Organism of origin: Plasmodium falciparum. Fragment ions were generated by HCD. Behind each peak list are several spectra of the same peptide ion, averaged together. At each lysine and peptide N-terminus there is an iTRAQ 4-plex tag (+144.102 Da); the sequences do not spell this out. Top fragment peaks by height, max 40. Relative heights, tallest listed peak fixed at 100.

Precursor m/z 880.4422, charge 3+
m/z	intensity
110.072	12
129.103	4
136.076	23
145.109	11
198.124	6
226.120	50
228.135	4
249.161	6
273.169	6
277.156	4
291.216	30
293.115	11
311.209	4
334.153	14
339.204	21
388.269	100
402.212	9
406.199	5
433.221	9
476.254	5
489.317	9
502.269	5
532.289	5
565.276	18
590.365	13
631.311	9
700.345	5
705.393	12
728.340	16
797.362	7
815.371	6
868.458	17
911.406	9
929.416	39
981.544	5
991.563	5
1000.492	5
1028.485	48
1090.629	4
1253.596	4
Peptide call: QEYYSNVPQIYEIYDTTPK (99%)
Formula: C116[13C]6H179N25[15N]2O38 | Theoretical neutral mass: 2638.3046 Da | Residues whose order the peaks leave open: P8-Q9, I10-E12
Peak annotations: 136.076 -> Y immonium | 145.109 -> cleaved tag | 198.124 -> int. PQ-CO | 226.120 -> int. PQ | 249.161 -> int. IY-CO | 273.169 -> b1 | 277.156 -> int. IY | 291.216 -> y1 | 293.115 -> int. EY | 339.204 -> int. PQI | 388.269 -> y2 | 402.212 -> b2 | 406.199 -> int. IYE | 489.317 -> y3 | 502.269 -> int. PQIY | 565.276 -> b3 | 590.365 -> y4 | 631.311 -> int. PQIYE | 700.345 -> a4 | 705.393 -> y5 | 728.340 -> b4 | 797.362 -> b5-H2O | 815.371 -> b5 | 868.458 -> y6 | 911.406 -> b6-H2O | 929.416 -> b6 | 981.544 -> y7 | 1000.492 -> a7 | 1028.485 -> b7 | 1253.596 -> b9